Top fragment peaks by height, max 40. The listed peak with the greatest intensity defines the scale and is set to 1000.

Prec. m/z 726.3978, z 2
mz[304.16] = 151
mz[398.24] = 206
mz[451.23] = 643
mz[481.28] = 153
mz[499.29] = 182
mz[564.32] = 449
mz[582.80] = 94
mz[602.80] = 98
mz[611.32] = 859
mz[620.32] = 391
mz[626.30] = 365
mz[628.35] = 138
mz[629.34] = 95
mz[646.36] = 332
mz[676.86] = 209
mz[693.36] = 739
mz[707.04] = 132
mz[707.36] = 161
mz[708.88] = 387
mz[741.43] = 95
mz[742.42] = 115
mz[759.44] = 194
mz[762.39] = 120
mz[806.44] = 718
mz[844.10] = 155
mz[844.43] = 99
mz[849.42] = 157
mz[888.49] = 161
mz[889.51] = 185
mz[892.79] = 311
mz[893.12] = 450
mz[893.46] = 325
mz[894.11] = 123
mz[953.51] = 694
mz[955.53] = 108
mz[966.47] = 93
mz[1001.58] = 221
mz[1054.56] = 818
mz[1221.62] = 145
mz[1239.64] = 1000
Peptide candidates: {"VIGQTFIELFER": "99%"}
Formula: C68H106N16O19 | Precursor error: -0.7 ppm | Matched intensity: 65% | Bond coverage: 9 of 11 | Neutral mass: 1450.781 Da | Stretches of unproven order: G3-Q4, E11-R12
Fragment matches: 304.16 -> y2, 398.24 -> b4, 451.23 -> y3, 481.28 -> b5-H2O, 499.29 -> b5, 611.32 -> y10-H2O++, 620.32 -> y10++, 628.35 -> b6-H2O, 646.36 -> b6, 676.86 -> y11++, 693.36 -> y5, 741.43 -> b7-H2O, 759.44 -> b7, 806.44 -> y6, 888.49 -> b8, 953.51 -> y7, 1054.56 -> y8, 1221.62 -> y10-H2O, 1239.64 -> y10

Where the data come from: Sample details: organism: acid mine drainage microbial community; material: biofilm; time: time point 0; setting: laboratory bioreactor, 40 °C, aerobic. Proteins were subjected to digestion with trypsin. MS instrument: LTQ Orbitrap Velos | fragmentation: CID.